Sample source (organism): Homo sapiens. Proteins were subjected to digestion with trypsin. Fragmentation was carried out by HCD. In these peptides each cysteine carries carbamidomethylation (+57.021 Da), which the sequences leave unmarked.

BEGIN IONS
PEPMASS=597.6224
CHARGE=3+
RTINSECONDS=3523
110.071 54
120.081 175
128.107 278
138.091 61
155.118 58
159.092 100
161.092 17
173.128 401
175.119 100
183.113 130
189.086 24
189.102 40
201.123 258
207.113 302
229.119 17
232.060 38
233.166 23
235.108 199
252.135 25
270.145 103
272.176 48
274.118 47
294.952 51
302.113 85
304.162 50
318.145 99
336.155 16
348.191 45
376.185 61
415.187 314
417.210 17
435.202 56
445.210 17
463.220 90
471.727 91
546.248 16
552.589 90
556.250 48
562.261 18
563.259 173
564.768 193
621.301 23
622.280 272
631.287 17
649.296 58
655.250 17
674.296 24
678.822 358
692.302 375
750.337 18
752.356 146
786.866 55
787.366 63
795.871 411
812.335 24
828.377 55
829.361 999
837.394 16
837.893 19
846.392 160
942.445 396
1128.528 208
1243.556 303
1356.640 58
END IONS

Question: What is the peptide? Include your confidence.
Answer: {"VTSFLDWIHEQMER": "99%"}

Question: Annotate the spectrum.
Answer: 110.071 is imm H, 120.081 is imm F, 159.092 is imm W, 161.092 is internal TS-CO, 173.128 is a2, 175.119 is y1, 183.113 is b2-H2O, 189.086 is internal TS, 201.123 is b2, 207.113 is internal SF-CO, 229.119 is internal LD, 235.108 is internal SF, 270.145 is b3-H2O, 274.118 is internal DW-CO, 302.113 is internal DW, 304.162 is y2, 318.145 is internal TSF-H2O, 336.155 is internal TSF, 348.191 is internal SFL, 376.185 is internal FLD, 415.187 is y6^2, 417.210 is b4-H2O, 435.202 is y3, 463.220 is internal SFLD, 471.727 is y7^2, 556.250 is y8-NH3^2, 563.259 is y4, 564.768 is y8^2, 622.280 is y9^2, 674.296 is y5-H2O, 692.302 is y5, 752.356 is y11^2, 786.866 is y12-H2O^2, 787.366 is y12-NH3^2, 795.871 is y12^2, 812.335 is y6-NH3, 829.361 is y6, 837.394 is y13-H2O^2, 837.893 is y13-H2O^2 13C, 846.392 is y13^2, 942.445 is y7, 1128.528 is y8, 1243.556 is y9

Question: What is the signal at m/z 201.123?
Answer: The m/z 201.123 peak is b2, meaning the first 2 residues (VT), charge 1+.

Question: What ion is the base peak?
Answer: For m/z 829.361, the assignment is y6: the last 6 residues (HEQMER), charge 1+.